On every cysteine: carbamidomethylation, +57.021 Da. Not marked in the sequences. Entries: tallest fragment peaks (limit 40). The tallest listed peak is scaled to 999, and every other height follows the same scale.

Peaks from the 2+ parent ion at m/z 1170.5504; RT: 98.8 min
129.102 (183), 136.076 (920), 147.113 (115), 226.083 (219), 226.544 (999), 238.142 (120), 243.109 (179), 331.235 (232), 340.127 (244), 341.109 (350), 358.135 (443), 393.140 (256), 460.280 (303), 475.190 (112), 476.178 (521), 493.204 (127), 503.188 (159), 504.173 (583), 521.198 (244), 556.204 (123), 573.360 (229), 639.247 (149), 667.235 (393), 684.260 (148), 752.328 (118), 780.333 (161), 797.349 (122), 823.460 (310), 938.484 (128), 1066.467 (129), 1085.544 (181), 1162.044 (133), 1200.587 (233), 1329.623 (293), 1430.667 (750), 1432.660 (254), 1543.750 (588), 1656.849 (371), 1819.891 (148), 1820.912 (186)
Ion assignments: {"147.113": "y1+ +K", "331.235": "y3+ +AL", "460.280": "y4+ +E", "573.360": "y5+ +I", "823.460": "y7+ +SY", "938.484": "y8+ +D", "1085.544": "y9+ +F", "1200.587": "y10+ +D", "1329.623": "y11+ +E", "1430.667": "y12+ +T", "1543.750": "y13+ +L", "1656.849": "y14+ +L", "1819.891": "y15+ +Y", "243.109": "b2+ +QN", "358.135": "b3+ +D", "521.198": "b4+ +Y", "684.260": "b5+ +Y", "797.349": "b6+ +L", "129.102": "y1-H2O+", "226.083": "b2-NH3+", "340.127": "b3-H2O+", "341.109": "b3-NH3+", "503.188": "b4-H2O+", "504.173": "b4-NH3+", "667.235": "b5-NH3+", "780.333": "b6-NH3+", "493.204": "a4+", "1162.044": "precursor-NH3++", "393.140": "internal NDY", "556.204": "internal NDYY", "136.076": "imm(Y)"}
Assignment: QNDYYLLTEDFDSYIEALK - 0.99
Formula: C107H154N22O37 | Share of listed intensity explained: 77% | Backbone bonds with an ion: 15 of 18 | From protein: Alpha-1,4 glucan phosphorylase (FOMPIDRAFT_1124792, S8FLU7) | Position in protein: 804-822 | Precursor neutral mass: 2339.086 Da

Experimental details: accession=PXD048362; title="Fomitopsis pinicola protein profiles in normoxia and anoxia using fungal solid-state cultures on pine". The sample was prepared from Fomitopsis pinicola. Cleavage enzyme: trypsin. Spectra were acquired on Orbitrap Exploris 480.